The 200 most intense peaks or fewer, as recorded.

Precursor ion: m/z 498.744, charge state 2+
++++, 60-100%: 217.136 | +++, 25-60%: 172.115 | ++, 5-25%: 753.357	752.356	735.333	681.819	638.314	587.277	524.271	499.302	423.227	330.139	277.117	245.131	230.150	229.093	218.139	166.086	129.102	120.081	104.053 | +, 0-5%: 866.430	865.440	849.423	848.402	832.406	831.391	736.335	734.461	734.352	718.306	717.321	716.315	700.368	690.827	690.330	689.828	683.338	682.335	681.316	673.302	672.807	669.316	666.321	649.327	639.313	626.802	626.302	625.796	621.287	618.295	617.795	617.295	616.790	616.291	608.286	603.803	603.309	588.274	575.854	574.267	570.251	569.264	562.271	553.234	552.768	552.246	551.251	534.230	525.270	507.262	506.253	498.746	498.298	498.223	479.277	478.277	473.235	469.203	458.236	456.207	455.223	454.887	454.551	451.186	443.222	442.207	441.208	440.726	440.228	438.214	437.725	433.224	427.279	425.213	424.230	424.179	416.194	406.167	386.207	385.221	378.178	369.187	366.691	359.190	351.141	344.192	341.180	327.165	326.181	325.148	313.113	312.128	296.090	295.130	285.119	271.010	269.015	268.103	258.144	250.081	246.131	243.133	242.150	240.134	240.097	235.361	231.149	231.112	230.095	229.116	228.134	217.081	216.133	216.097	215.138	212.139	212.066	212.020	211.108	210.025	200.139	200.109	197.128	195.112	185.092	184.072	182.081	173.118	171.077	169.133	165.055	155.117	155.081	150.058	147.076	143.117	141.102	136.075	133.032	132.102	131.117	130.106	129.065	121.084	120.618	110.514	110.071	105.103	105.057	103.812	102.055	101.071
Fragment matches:
- 166.086: y1 +F
- 295.130: y2 +E
- 423.227: y3 +K
- 524.271: y4 +T
- 638.314: y5 +N
- 752.356: y6 +N
- 865.440: y7 +I
- 433.224: y7++
- 245.131: b2 +MI
- 574.267: b5 +NNT
- 277.117: y2-H2O
- 621.287: y5-NH3
- 734.352: y6-H2O
- 735.333: y6-NH3
- 217.136: a2
- 498.746: p++
- 200.139: internal IN-CO
- 212.139: internal TK-H2O
- 216.097: internal NT
- 228.134: internal IN
- 229.093: internal NN
- 230.150: internal TK
- 240.134: internal KE-H2O
- 258.144: internal KE
- 312.128: internal NNT-H2O
- 326.181: internal NTK-H2O
- 330.139: internal NNT
- 341.180: internal TKE-H2O
- 344.192: internal NTK
- 359.190: internal TKE
- 443.222: internal INNT
- 458.236: internal NNTK
- 473.235: internal NTKE
- 102.055: immonium E
- 104.053: immonium M
- 120.081: immonium F
- 105.057: immonium M isotope
- 121.084: immonium F isotope
- 218.139: a2 isotope
- 230.095: internal NN isotope
- 424.230: y3 isotope
- 525.270: y4 isotope
- 639.313: y5 isotope
- 736.335: y6-NH3 isotope
- 753.357: y6 isotope
Proposed peptide: MINNTKEF
Posterior probability: 0.99
Molecular formula: C43H69N11O14S
Matched intensity: 58%
Bonds covered: 7 of 7
Neutral mass: 995.473 Da

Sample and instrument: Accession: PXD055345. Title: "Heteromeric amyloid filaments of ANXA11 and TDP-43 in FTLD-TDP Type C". The biological material was derived from Homo sapiens. enzyme=chymotrypsin. Mass spectrometer Q Exactive Plus, fragmentation HCD.